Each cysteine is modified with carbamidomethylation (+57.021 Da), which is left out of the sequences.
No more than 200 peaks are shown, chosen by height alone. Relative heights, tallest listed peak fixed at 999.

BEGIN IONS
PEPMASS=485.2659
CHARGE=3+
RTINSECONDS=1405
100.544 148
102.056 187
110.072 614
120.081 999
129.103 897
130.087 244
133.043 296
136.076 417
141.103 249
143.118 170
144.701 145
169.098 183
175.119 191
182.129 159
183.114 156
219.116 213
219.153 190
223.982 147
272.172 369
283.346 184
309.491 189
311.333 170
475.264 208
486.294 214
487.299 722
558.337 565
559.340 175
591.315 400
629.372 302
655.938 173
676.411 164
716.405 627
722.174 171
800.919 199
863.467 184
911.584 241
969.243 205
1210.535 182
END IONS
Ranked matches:
#1 KAVEYFSAASKPR, probability 99%
PTMs: none
Monoisotopic mass: 1452.7725 Da
Precursor mass error: +2.3 ppm
Cleavages seen: 7 of 12
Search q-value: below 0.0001
Source protein: Constitutive coactivator of PPAR-gamma-like protein 2 (fam120c, A0A8P4GN28)
Species: Dicentrarchus labrax
Neutral mass: 1452.776 Da
Residues the ladder does not order: K1-Y5, S10-K11
Ion assignments: 120.081 (Imm-F), 487.299 (y4), 716.405 (y7), 558.337 (y5), 136.076 (Imm-Y), 591.315 (b5), 272.172 (y2), 629.372 (y6), 141.103 (b3-18^2), 175.119 (y1), 102.056 (Imm-E), 863.467 (y8), 559.340 (y5 iso1), 182.129 (b2-18), 183.114 (b2-17)

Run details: Sample organism: Dicentrarchus labrax. Sample conditions: material: liver; time: 85 days of feeding. The proteins underwent trypsin digestion. Spectra were acquired on Q Exactive.